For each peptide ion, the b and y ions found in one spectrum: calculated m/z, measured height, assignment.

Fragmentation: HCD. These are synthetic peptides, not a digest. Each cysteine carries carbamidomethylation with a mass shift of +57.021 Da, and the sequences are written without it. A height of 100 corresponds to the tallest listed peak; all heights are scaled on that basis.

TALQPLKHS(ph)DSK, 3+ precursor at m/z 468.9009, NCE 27
147.113 13 y1
173.092 81 b2
234.145 51 y2
286.176 13 b3
327.118 3 y5++
349.172 3 y3
414.235 5 b4
496.234 100 y8++
516.170 5 y4
560.263 8 y9++
586.279 7 b10++
616.805 73 y10++
652.324 28 y11++
653.229 7 y5
781.324 7 y6
991.461 59 y8

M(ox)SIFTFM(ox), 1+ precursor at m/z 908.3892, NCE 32
166.053 51 y1
235.075 45 b2
313.122 69 y2
348.159 100 b3
414.169 21 y3
561.238 17 y4

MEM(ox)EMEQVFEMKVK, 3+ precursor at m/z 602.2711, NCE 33
147.113 37 y1
246.181 16 y2
261.090 28 b2
374.276 17 y3
391.217 16 y6++
408.126 27 b3
440.752 3 y7++
505.317 39 y4
537.168 46 b4
634.359 44 y5
634.823 5 y10++
668.209 27 b5
699.344 7 y11++
772.862 14 y12++
781.428 100 y6
797.251 20 b6
837.383 4 y13++
880.496 32 y7
925.310 15 b7
1008.555 14 y8
1024.378 4 b8
1137.597 9 y9
1268.638 5 y10
1397.680 3 y11

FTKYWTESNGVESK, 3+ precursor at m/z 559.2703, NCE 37
147.113 44 y1
234.145 94 y2
249.123 24 b2
363.187 62 y3
377.218 6 b3
462.256 18 y4
519.277 68 y5
540.282 27 b4
633.320 49 y6
714.344 5 y12++
720.352 100 y7
726.361 15 b5
827.409 6 b6
849.395 29 y8
950.443 20 y9
1136.522 14 y10
1299.585 4 y11

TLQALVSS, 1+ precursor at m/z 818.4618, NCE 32
193.082 3 y2
215.139 23 b2
292.150 2 y3
343.198 65 b3
414.235 100 b4
527.319 38 b5
626.387 9 b6

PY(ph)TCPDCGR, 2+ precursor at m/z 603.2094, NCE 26
175.119 5 y1
232.140 6 y2
341.090 82 b2
392.171 74 y3
442.137 26 b3
507.198 6 y4
554.683 2 y8++
602.168 59 b4
604.251 100 y5
764.281 36 y6
814.248 44 b6
865.329 100 y7
974.278 2 b7
1108.359 36 y8

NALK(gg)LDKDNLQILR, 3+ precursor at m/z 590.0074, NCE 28
175.119 8 y1
186.087 29 b2
265.176 1 y4++
288.203 8 y2
299.171 19 b3
321.719 2 y5++
378.740 1 y6++
401.287 22 y3
500.301 10 y8++
506.775 3 b8++
529.346 44 y4
541.309 6 b4
557.814 19 y9++
563.796 4 b9++
614.356 53 y10++
620.338 5 b10++
642.430 13 y5
654.393 3 b5
684.367 3 b11++
735.425 100 y11++
740.910 6 b12++
756.473 11 y6
769.420 2 b6
791.967 97 y12++
797.452 2 b13++
827.486 23 y13++
871.500 14 y7
999.595 3 y8
1012.542 2 b8
1114.621 5 y9
1126.585 2 b9
1227.706 4 y10

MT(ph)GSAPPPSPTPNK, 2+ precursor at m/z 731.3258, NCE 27
147.113 4 y1
313.062 4 b2
358.208 7 y3
457.115 4 b4
467.753 17 y9++
528.152 9 b5
556.309 5 y5
740.394 6 y7
837.446 18 y8
934.499 100 y9
1005.536 11 y10
1092.568 5 y11
1149.590 5 y12

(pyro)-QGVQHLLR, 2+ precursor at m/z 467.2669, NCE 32
169.061 3 b2
175.119 50 y1
268.129 19 b3
269.677 40 y4++
288.203 55 y2
333.706 7 y5++
383.240 5 y6++
396.188 6 b4
401.287 76 y3
411.751 2 y7++
533.247 34 b5
538.346 100 y4
646.331 17 b6
666.405 26 y5
759.415 6 b7

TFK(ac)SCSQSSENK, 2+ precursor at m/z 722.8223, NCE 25
147.113 13 y1
249.123 18 b2
261.156 14 y2
390.198 5 y3
419.229 35 b3
477.230 11 y4
506.261 9 b4
564.262 19 y5
598.764 95 y10++
666.292 2 b5
672.298 18 y11++
692.321 7 y6
779.353 19 y7
881.382 3 b7
939.384 33 y8
1026.416 100 y9
1184.489 2 b10
1196.521 50 y10

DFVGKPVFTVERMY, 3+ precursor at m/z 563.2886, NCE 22
182.081 8 y1
263.103 40 b2
349.171 5 y5++
362.171 11 b3
399.694 8 y6++
445.742 3 b8++
469.223 3 y3
473.229 4 y7++
496.266 6 b9++
571.289 4 y9++
598.265 25 y4
635.337 2 y10++
663.847 56 y11++
688.372 2 b12++
697.334 17 y5
713.382 100 y12++
743.409 9 b7
753.892 5 b13++
798.381 14 y6
890.477 6 b8
945.450 3 y7
991.525 4 b9
1141.571 4 y9

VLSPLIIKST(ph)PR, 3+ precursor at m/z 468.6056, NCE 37
175.119 18 y1
213.160 11 b2
272.172 100 y2
447.744 3 y7++
540.218 6 y4
552.812 4 y9++
668.313 10 y5
781.397 14 y6
894.481 6 y7
1007.565 2 y8